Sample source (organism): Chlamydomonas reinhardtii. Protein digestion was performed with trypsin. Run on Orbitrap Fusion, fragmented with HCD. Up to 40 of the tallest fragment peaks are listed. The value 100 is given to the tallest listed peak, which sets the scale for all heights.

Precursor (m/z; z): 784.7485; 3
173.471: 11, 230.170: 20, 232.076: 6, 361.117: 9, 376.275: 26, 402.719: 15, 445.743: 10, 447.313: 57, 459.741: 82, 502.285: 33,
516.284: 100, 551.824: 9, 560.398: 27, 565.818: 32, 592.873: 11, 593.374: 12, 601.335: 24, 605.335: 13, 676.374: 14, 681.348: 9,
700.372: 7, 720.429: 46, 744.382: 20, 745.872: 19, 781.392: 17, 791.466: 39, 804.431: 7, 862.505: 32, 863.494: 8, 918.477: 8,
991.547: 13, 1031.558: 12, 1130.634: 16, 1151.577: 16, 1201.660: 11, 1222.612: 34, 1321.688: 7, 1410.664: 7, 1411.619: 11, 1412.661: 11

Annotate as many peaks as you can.
y1 +K(tmt) (376.275) | y2 +A (447.313) | y3 +I (560.398) | y4 +C(cam) (720.429) | y5 +A (791.466) | y6 +A (862.505) | y7 +E (991.547) | y8 +C(cam) (1151.577) | y9 +A (1222.612) | y10 +V (1321.688) | b3 +(tmt)-HTH (605.335) | b4 +A (676.374) | b5 +Q (804.431) | b5²⁺ (402.719) | b6 +N (918.477) | b6²⁺ (459.741) | b7 +L (1031.558) | b7²⁺ (516.284) | b8 +V (1130.634) | b8²⁺ (565.818) | b9 +A (1201.660) | b9²⁺ (601.335) | b10²⁺ +C(cam) (681.348) | b11²⁺ +E (745.872) | b12²⁺ +A (781.392) | int. AC(cam) (232.076) | int. AC(cam)E (361.117) | whole tag (230.170)

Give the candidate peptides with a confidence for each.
{"(tmt)-HTHAQNLVAC(cam)EAAC(cam)IAK(tmt)": "99%"}